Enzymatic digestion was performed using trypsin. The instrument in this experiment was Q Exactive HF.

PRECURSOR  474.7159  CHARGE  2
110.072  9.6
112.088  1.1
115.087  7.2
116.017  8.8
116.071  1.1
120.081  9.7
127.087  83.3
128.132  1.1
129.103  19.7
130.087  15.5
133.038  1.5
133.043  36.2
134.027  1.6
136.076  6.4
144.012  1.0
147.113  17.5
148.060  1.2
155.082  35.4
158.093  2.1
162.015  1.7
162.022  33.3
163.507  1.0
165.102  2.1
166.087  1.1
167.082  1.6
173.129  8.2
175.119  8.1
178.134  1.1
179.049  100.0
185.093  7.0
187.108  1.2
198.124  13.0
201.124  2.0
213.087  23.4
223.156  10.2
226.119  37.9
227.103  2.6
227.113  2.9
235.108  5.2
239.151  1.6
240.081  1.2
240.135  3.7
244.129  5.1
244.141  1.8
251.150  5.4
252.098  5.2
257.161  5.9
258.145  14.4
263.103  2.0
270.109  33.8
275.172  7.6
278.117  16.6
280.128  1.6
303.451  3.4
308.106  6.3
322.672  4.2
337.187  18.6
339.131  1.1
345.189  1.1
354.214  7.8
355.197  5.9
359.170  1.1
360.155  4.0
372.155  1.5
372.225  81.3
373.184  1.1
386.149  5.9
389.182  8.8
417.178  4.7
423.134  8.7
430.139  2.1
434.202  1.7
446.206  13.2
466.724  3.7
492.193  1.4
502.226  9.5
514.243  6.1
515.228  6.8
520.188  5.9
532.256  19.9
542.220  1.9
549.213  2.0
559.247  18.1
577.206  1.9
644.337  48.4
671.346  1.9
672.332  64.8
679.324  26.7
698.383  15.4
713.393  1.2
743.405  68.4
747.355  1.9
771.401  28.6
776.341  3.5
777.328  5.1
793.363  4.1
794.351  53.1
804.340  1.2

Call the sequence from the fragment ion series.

Given a precursor m/z of 474.7159 and a charge of 2+, the neutral mass equals 947.417 Da.

y series, read from the C-terminus, starting from water plus a proton (19.018):
y1 147.113: +128.095 = K
y2 275.172: +128.059 = Q
y3 372.225: +97.053 = P
y4 532.256: +160.031 = C(+57.02)
y5 679.324: +147.068 = F
y6 794.351: +115.027 = D
MH+ exceeds the last y ion by 154.07, corresponding to perhaps G + P (order unknown)

b series, reading in from the N-terminus, initial value a proton (1.007):
b2 155.082: +154.075 = perhaps G + P (order unknown)
b3 270.109: +115.027 = D
b4 417.178: +147.069 = F
b5 577.206: +160.028 = C(+57.02)
From the last b ion up to MH+ less water: 353.21 = a gap of unknown composition

Putting the steps together: <gap 154.075>DFC[+57.0215]PQK. This is not a full sequence.

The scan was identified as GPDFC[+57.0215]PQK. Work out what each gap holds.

154.075: GP, 154.074 by calculation
Calculated mass 947.417 Da; observed 947.417 Da.

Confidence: 99%
Matched peaks: immonium F = 120.081, a(2) = 127.087, y(1)-H2O = 129.103, y(1)-NH3 = 130.087, immonium C(cam) = 133.043, y(1) = 147.113, b(2) = 155.082, b(3)-H2O = 252.098, y(2)-H2O = 257.161, y(2)-NH3 = 258.145, b(3) = 270.109, y(2) = 275.172, y(3)-H2O = 354.214, y(3)-NH3 = 355.197, int(PDF) = 360.155, y(3) = 372.225, int(C[+57.0215]PQ) = 386.149, a(4) = 389.182, b(4) = 417.178, int(DFC[+57.0215]) = 423.134, y(7)^2+ = 446.206, y(4)-H2O = 514.243, y(4)-NH3 = 515.228, int(PDFC[+57.0215]) = 520.188, y(4) = 532.256, a(5) = 549.213, b(5) = 577.206, y(5) = 679.324, y(6)-H2O = 776.341, y(6)-NH3 = 777.328, y(6) = 794.351